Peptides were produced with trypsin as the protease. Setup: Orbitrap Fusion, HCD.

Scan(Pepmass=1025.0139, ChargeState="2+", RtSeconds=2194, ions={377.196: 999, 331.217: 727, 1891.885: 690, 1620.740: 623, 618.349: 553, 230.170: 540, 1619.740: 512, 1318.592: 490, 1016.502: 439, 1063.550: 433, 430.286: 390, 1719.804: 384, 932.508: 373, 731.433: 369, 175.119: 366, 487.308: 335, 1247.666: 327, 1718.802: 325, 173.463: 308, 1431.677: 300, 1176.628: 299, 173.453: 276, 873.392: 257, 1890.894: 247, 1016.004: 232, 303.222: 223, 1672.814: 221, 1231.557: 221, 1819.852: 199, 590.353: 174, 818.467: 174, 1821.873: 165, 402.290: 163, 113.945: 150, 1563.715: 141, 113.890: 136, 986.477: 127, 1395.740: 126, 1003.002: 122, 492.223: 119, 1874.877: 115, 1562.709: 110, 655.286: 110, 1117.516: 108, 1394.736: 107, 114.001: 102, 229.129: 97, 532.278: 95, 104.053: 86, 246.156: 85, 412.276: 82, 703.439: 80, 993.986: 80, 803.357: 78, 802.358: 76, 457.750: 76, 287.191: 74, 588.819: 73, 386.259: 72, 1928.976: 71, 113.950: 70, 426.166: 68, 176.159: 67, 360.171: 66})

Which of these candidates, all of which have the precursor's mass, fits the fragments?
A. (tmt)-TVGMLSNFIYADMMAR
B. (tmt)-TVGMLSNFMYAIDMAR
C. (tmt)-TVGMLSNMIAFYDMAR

(tmt)-TVGMLSNMIAFYDMAR, candidate C. Series b and y, matched ions: 19 for A, 20 for B and 27 for C.

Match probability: 99%
Peak identities:
y1: 175.119
y2: 246.156
y3: 377.196
y4: 492.223
y5: 655.286
y6: 802.358
y7: 873.392
y8: 986.477
y9: 1117.516
y10: 1231.557
y11: 1318.592
y12: 1431.677
y13: 1562.709
y14: 1619.740
y15: 1718.802
b1: 331.217
b2: 430.286
b3: 487.308
b4: 618.349
b5: 731.433
b6: 818.467
b7: 932.508
b8: 1063.550
b9: 1176.628
b10: 1247.666
b11: 1394.736
b13: 1672.814
y2-NH3: 229.129
y3-NH3: 360.171
b2-H2O: 412.276
a1: 303.222
a2: 402.290
a4: 590.353
a5: 703.439
p-H2O^2+: 1016.004
p-NH3^2+: 1016.502
FYD internal: 426.166
immonium M: 104.053
tag ion: 230.170
y6 iso1: 803.357
b11 iso1: 1395.740
y13 iso1: 1563.715
y14 iso1: 1620.740
y15 iso1: 1719.804